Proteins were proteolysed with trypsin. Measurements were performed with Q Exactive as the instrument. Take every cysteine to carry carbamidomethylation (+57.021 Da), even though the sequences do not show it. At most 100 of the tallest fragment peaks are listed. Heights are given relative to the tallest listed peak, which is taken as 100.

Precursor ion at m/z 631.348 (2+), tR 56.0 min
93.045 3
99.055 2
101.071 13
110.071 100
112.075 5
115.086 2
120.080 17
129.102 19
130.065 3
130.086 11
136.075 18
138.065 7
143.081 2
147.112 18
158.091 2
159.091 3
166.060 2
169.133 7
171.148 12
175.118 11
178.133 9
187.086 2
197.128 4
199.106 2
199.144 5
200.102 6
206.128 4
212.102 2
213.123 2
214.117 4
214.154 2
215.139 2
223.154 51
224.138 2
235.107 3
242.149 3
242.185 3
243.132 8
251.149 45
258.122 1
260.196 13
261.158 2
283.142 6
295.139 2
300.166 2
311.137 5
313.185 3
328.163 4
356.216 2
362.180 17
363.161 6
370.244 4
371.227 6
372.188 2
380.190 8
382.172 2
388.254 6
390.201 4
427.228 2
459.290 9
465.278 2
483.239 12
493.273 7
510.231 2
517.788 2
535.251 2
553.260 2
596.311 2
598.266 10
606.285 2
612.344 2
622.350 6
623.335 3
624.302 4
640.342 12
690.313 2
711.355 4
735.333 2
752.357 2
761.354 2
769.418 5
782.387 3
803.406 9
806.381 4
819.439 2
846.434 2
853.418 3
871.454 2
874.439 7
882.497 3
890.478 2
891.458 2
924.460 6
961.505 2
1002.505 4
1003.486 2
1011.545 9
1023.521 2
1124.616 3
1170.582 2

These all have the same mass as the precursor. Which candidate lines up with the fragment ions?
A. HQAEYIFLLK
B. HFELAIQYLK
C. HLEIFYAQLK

Answer: C

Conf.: 99%
Peak identities:
m/z 147.11: y1
m/z 260.20: y2
m/z 388.25: y3
m/z 459.29: y4
m/z 622.35: y5
m/z 769.42: y6
m/z 882.50: y7
m/z 1011.55: y8
m/z 1124.62: y9
m/z 251.15: b2
m/z 380.19: b3
m/z 493.27: b4
m/z 640.34: b5
m/z 803.41: b6
m/z 874.44: b7
m/z 1002.51: b8
m/z 129.10: y1-H2O
m/z 130.09: y1-NH3
m/z 242.19: y2-H2O
m/z 370.24: y3-H2O
m/z 371.23: y3-NH3
m/z 362.18: b3-H2O
m/z 223.15: a2
m/z 465.28: a4
m/z 612.34: a5
m/z 200.10: internal-AQ
m/z 214.15: internal-QL-CO
m/z 215.14: internal-LE-CO
m/z 235.11: internal-YA
m/z 242.15: internal-QL
m/z 243.13: internal-LE
m/z 261.16: internal-IF
m/z 283.14: internal-FY-CO
m/z 311.14: internal-FY
m/z 313.19: internal-AQL
m/z 356.22: internal-LEI
m/z 363.16: internal-YAQ
m/z 372.19: internal-EIF-H2O
m/z 382.17: internal-FYA
m/z 390.20: internal-EIF
m/z 510.23: internal-FYAQ
m/z 553.26: internal-EIFY
m/z 101.07: imm Q
m/z 110.07: imm H
m/z 120.08: imm F
m/z 136.08: imm Y